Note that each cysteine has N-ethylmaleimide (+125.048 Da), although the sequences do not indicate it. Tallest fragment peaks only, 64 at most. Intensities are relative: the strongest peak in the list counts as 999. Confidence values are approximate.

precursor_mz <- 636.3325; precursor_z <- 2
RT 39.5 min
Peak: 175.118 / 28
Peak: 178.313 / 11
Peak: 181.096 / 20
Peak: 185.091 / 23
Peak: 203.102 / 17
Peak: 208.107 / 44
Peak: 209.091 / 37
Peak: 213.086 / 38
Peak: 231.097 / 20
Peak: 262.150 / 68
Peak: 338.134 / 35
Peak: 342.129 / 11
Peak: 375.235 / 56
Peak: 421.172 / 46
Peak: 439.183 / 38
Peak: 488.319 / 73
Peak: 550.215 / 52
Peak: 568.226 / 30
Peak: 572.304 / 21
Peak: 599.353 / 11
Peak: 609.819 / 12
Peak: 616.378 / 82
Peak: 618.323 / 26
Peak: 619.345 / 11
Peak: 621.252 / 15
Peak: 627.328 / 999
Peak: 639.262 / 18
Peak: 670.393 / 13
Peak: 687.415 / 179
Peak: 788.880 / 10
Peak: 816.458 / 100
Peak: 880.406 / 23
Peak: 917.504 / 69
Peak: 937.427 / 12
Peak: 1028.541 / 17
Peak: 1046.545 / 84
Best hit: QPETEAQLLSR
Certainty: near certain, 99%
PTMs: none
Molecular formula: C53H90N16O20
Cleavages seen: 10 of 10
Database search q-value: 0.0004
Measured neutral mass: 1270.650 Da
Residues whose order the peaks leave open: none
Identified fragments: y1 at 175.118 | internal ET-CO at 203.102 | b2-H2O at 208.107 | b2-NH3 at 209.091 | internal ET-H2O at 213.086 | internal ET at 231.097 | y2 at 262.150 | b3-NH3 at 338.134 | y3 at 375.235 | b4-NH3 at 439.183 | y4 at 488.319 | b5-NH3 at 568.226 | y10^2 at 572.304 | y5-NH3 at 599.353 | y5 at 616.378 | parent-H2O^2 at 627.328 | b6-NH3 at 639.262 | y6-NH3 at 670.393 | y6 at 687.415 | y7 at 816.458 | b8-NH3 at 880.406 | y8 at 917.504 | y9-H2O at 1028.541 | y9 at 1046.545

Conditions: Organisms in this study: Yarrowia lipolytica and Rhodotorula toruloides. Sample details: strain: IFO0880; material: cells; method: label-free data-dependent acquisition, Orbitrap Fusion Lumos. Cleaved with trypsin. Fragmentation type: HCD.